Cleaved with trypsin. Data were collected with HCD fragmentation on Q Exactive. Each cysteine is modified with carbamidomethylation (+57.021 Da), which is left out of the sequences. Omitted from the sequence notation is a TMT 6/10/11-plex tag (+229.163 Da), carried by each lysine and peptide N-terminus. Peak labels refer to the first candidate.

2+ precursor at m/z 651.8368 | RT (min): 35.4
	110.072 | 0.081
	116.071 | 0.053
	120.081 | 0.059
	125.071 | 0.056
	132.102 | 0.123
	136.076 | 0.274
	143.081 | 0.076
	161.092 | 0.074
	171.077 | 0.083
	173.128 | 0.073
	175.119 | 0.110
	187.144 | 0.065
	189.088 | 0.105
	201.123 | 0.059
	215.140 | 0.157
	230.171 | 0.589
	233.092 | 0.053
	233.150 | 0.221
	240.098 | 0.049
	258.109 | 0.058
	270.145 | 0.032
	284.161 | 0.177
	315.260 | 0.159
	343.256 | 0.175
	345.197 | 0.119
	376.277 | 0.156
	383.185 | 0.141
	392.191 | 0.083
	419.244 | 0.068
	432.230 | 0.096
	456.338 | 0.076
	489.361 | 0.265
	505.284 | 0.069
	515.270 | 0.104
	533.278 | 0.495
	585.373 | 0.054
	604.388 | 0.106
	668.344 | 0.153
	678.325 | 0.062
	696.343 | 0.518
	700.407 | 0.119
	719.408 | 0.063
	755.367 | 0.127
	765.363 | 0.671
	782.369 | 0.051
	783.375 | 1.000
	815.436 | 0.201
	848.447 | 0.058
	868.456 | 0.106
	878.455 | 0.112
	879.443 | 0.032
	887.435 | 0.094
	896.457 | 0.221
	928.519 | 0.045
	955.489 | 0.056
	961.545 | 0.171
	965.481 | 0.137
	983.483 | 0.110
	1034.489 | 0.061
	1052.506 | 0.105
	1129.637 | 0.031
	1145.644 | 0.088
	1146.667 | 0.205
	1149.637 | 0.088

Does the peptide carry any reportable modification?
Nope.

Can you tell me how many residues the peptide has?
It contains 10 residues.

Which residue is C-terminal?
Leucine or isoleucine, written L/I.

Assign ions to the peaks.
* 132.102 = y1 +L
* 233.150 = y2 +T
* 345.197 = b1 +D
* 432.230 = b2 +S
* 533.278 = b3 +T
* 696.343 = b4 +Y
* 783.375 = b5 +S
* 896.457 = b6 +L
* 983.483 = b7 +S
* 215.140 = y2-H2O
* 515.270 = b3-H2O
* 678.325 = b4-H2O
* 765.363 = b5-H2O
* 878.455 = b6-H2O
* 965.481 = b7-H2O
* 1052.506 = b8-H2O
* 505.284 = a3
* 668.344 = a4
* 955.489 = a7
* 161.092 = int. ST-CO
* 171.077 = int. ST-H2O
* 173.128 = int. SL-CO
* 189.088 = int. ST
* 201.123 = int. SL
* 136.076 = Y immonium
* 230.171 = whole tag

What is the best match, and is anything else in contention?
DSTYSLSSTL [0.99]

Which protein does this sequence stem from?
Immunoglobulin kappa constant (IGKC, P01834), residues 63 to 72; the same sequence is also encoded elsewhere (other genes: 1).

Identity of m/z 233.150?
mz=233.150; ion=y2; description=the last 2 residues (TL), charge 1+

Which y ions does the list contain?
y1 and y2.

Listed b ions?
b1, b2, b3, b4, b5, b6 and b7.